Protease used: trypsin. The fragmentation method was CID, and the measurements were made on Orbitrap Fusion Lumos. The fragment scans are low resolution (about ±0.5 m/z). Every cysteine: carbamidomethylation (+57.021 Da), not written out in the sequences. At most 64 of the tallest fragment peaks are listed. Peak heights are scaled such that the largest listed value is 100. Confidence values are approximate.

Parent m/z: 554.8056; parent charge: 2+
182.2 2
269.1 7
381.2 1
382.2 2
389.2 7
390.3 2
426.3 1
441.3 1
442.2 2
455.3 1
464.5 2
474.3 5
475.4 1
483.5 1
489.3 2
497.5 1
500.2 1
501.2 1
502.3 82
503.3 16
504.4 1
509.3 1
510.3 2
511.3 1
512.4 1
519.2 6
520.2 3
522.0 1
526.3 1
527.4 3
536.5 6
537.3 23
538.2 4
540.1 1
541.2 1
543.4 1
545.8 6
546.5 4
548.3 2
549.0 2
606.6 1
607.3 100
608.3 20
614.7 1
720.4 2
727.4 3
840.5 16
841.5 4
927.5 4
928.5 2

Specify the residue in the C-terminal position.
Tyrosine, Y.

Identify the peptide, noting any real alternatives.
LFQIPQISY (almost certain)

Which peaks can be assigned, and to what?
[(182.2, "y1"), (269.1, "y2"), (510.3, "y4"), (607.3, "y5"), (389.2, "b3"), (502.3, "b4"), (727.4, "b6"), (840.5, "b7"), (927.5, "b8"), (474.3, "a4"), (545.8, "precursor-H2O^2"), (390.3, "b3 iso1"), (503.3, "b4 iso1"), (608.3, "y5 iso1"), (841.5, "b7 iso1"), (928.5, "b8 iso1")]

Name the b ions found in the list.
b3, b4, b6, b7 and b8.